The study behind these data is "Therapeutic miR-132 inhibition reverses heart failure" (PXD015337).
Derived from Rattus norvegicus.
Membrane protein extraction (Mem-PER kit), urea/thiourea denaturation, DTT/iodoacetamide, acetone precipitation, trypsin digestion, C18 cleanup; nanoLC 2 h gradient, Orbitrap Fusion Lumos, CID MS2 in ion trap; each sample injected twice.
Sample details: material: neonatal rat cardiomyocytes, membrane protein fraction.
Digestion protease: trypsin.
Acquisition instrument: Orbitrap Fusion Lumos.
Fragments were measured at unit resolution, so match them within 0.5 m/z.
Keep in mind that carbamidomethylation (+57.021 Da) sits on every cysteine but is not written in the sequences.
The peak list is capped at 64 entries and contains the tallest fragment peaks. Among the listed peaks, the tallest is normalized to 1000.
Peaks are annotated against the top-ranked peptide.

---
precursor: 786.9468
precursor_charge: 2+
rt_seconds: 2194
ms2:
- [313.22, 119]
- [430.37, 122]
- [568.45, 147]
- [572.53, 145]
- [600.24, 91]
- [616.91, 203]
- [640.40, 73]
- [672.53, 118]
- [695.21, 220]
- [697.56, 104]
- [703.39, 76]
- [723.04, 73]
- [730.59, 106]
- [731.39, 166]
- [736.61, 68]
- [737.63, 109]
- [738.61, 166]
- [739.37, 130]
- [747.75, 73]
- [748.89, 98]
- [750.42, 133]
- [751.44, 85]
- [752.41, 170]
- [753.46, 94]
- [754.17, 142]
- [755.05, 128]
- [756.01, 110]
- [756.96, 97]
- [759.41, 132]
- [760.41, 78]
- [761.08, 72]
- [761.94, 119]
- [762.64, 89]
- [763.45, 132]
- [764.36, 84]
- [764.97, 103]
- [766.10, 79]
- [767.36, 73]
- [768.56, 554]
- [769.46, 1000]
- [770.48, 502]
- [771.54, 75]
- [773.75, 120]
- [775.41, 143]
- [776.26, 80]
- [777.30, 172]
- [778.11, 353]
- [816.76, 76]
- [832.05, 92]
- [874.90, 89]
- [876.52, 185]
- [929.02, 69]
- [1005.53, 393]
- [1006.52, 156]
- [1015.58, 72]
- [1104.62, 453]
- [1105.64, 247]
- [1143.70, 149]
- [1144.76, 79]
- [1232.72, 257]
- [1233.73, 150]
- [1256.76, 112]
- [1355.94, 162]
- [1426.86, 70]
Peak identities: y4 430.37, y7 +TED 775.41, y8 +T 876.52, y9 +E 1005.53, y10 +V 1104.62, y11 +K 1232.72, y11(2+) 616.91, y13(2+) +GV 695.21, y14(2+) +A 730.59, b6 568.45, b7 +E 697.56, b11 1143.70, b11(2+) 572.53, b12 +L 1256.76, b14 +VA 1426.86, a4 313.22, precursor-H2O(2+) 778.11, y7 iso1 776.26, y9 iso1 1006.52, y10 iso1 1105.64, b11 iso1 1144.76, y11 iso1 1233.73
First choice: LAGVKVETTEDLVAK
Certainty: 99%
Modifications: none
Formula: C69H121N17O24
Calculated mass: 1571.8770 Da
Matched intensity: 39%
Bonds covered: 10 of 14
Protein's organism: Rattus norvegicus
Residues whose order the peaks leave open: G3-V4, T9-D11, V13-A14